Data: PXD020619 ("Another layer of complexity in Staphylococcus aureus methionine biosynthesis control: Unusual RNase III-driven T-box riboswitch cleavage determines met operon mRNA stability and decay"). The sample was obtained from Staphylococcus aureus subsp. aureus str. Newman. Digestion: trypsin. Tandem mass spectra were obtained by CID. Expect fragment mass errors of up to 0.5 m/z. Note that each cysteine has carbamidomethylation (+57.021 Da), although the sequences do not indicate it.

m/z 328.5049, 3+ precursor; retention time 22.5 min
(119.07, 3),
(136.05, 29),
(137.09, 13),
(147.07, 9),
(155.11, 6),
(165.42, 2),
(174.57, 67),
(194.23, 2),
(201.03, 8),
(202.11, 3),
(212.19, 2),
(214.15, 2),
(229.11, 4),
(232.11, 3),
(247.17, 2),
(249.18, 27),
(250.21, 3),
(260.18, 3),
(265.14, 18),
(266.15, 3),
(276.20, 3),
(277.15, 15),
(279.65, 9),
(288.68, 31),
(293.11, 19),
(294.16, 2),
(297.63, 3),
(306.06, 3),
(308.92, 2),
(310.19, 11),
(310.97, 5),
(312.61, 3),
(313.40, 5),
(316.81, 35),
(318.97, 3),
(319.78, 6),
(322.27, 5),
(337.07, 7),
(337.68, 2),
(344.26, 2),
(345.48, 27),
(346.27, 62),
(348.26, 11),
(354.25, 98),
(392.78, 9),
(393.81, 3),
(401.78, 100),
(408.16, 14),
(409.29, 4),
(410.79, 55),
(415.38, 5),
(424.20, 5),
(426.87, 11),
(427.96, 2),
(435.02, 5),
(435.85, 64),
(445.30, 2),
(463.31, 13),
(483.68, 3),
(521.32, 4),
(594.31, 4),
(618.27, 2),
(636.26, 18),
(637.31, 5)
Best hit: YEDLDGK[+8.0142]K[+8.0142], 0.99
Mods: a heavy SILAC label on K7 and a heavy SILAC label on K8 | Theoretical neutral mass: 982.4942 Da | Explained intensity: 34% | Bonds covered: 6 of 7 | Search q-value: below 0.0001 | Protein match: Phosphoglycerate kinase (pgk, A6QF82) | Position in protein: 120-127 | Observed mass: 982.493 Da | Order not fixed by the main ion series: G6-K7
What each peak is:
Imm-Y: 136.05
b2^2: 147.07
y1: 155.11
y4^2: 232.11
a2: 265.14
y5-18^2: 279.65
y5^2: 288.68
b2: 293.11
y6^2: 346.27
y3: 348.26
b3: 408.16
b3 13C: 409.29
y7^2: 410.79
y4: 463.31
b4: 521.32
b5-18: 618.27
b5: 636.26
b5 13C: 637.31